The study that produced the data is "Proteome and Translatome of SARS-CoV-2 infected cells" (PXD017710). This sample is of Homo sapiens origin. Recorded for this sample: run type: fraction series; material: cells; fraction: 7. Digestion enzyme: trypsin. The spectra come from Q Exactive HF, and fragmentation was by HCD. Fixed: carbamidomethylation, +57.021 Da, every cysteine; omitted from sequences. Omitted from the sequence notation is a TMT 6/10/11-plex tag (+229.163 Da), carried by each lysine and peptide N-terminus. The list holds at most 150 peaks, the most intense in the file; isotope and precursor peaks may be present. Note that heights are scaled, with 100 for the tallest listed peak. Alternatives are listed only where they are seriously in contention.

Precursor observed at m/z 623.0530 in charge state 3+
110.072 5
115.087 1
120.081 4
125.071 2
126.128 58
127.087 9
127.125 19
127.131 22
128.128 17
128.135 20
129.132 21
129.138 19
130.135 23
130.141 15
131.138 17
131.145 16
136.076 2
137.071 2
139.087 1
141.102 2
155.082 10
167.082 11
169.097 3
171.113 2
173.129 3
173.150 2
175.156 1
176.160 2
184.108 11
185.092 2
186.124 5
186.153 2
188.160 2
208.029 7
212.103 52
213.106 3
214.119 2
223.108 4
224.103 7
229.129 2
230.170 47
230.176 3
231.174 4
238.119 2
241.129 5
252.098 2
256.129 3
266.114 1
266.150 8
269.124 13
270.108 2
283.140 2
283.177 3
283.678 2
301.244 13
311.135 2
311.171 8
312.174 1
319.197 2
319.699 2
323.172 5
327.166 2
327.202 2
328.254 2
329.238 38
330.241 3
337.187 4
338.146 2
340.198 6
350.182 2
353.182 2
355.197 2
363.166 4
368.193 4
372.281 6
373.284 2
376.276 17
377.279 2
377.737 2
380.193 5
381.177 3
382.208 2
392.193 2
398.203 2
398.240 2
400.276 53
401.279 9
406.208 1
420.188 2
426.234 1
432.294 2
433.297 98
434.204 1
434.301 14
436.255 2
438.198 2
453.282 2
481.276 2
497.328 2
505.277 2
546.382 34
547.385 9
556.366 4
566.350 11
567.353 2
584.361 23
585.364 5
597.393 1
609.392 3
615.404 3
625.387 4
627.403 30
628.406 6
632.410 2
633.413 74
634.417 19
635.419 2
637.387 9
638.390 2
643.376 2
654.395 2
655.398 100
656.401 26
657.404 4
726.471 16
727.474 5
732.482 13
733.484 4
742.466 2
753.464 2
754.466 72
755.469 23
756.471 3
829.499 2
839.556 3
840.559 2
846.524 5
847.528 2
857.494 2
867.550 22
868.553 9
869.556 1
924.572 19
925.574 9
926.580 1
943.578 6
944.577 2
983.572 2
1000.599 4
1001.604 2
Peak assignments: 376.276 y1; 433.297 y2; 546.382 y3; 633.413 y4; 732.482 y5; 846.524 y6; 943.578 y7; 1000.599 y8; 329.238 b1; 400.276 b2; 497.328 b3; 584.361 b4; 655.398 b5; 754.466 b6; 867.550 b7; 924.572 b8; 615.404 y4-H2O; 829.499 y6-NH3; 983.572 y8-NH3; 566.350 b4-H2O; 637.387 b5-H2O; 301.244 a1; 372.281 a2; 556.366 a4; 627.403 a5; 726.471 a6; 839.556 a7; 127.087 int GP-CO; 141.102 int AP-CO; 155.082 int GP; 167.082 int PS-H2O; 169.097 int AP; 171.113 int AV; 184.108 int PN-CO; 185.092 int PS; 186.124 int NV-CO; 212.103 int PN; 214.119 int NV; 238.119 int APS-H2O; 256.129 int APS; 269.124 int GPN; 311.171 int PNV; 327.166 int APSA; 355.197 int PSAV; 368.193 int GPNV; 382.208 int LGPN; 398.203 int PNVS; 230.170 cleaved tag; 126.128 reporter ion; 127.125 reporter ion; 127.131 reporter ion; 128.128 reporter ion; 128.135 reporter ion; 129.132 reporter ion; 129.138 reporter ion; 130.135 reporter ion; 130.141 reporter ion; 131.138 reporter ion; 131.145 reporter ion; 213.106 int PN M+1; 231.174 cleaved tag M+1; 312.174 int PNV M+1; 330.241 b1 M+1; 373.284 a2 M+1; 377.279 y1 M+1; 401.279 b2 M+1; 434.301 y2 M+1; 547.385 y3 M+1; 567.353 b4-H2O M+1; 585.364 b4 M+1; 628.406 a5 M+1; 634.417 y4 M+1; 635.419 y4 M+2; 638.390 b5-H2O M+1; 656.401 b5 M+1; 657.404 b5 M+2; 727.474 a6 M+1; 733.484 y5 M+1; 755.469 b6 M+1; 756.471 b6 M+2; 840.559 a7 M+1; 847.528 y6 M+1; 868.553 b7 M+1; 869.556 b7 M+2; 925.574 b8 M+1; 926.580 b8 M+2; 944.577 y7 M+1; 1001.604 y8 M+1
Sequences that fit:
1. VAPSAVLGPNVSIGK	99%
Molecular formula: C79[13C]8H149N19[15N]2O23 | Precursor error: +1.5 ppm | Cleavages seen: 14 of 14 | Residues whose order the peaks leave open: none